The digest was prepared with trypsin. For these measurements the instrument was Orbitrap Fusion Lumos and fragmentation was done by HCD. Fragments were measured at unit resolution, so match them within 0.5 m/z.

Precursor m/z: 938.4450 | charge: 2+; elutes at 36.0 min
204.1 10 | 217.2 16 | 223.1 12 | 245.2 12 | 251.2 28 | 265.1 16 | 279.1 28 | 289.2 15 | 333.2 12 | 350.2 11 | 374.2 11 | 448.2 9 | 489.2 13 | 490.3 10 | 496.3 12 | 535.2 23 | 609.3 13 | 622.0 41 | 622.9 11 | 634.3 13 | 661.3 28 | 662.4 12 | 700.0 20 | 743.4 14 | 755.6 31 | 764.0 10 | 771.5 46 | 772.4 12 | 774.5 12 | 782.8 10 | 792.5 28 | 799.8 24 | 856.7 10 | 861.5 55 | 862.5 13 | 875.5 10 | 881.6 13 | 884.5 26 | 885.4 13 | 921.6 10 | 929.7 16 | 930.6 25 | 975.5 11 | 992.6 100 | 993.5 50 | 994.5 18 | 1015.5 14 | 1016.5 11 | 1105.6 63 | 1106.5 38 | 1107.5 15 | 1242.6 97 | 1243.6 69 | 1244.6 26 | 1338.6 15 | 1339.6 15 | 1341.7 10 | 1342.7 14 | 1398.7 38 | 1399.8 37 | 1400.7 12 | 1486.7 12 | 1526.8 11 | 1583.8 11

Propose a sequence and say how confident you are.
DYAQGVHIMSLGWENR
Confidence in the match: near certain

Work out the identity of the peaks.
251.2 = a2, 279.1 = b2, 289.2 = y2, 333.2 = b3-NH3, 350.2 = b3, 535.2 = b5, 622.0 = y10^2+, 634.3 = b6, 661.3 = y5, 662.4 = y5 13C, 700.0 = y12^2+, 743.4 = a7, 764.0 = y13^2+, 771.5 = b7, 772.4 = b7 13C, 774.5 = y6, 861.5 = y7, 862.5 = y7 13C, 884.5 = b8, 885.4 = b8 13C, 929.7 = p-H2O^2+, 975.5 = y8-NH3, 992.6 = y8, 993.5 = y8 13C, 1015.5 = b9, 1016.5 = b9 13C, 1105.6 = y9, 1106.5 = y9 13C, 1242.6 = y10, 1243.6 = y10 13C, 1341.7 = y11, 1398.7 = y12, 1399.8 = y12 13C, 1526.8 = y13

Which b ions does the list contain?
b2, b3, b5, b6, b7, b8 and b9.

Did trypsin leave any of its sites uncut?
Zero missed sites.

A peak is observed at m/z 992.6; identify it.
The peak at m/z 992.6 is the ion y8, which here means the last 8 residues (MSLGWENR), charge 1+.

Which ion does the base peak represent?
What appears at m/z 992.6 is y8, namely the last 8 residues (MSLGWENR), charge 1+.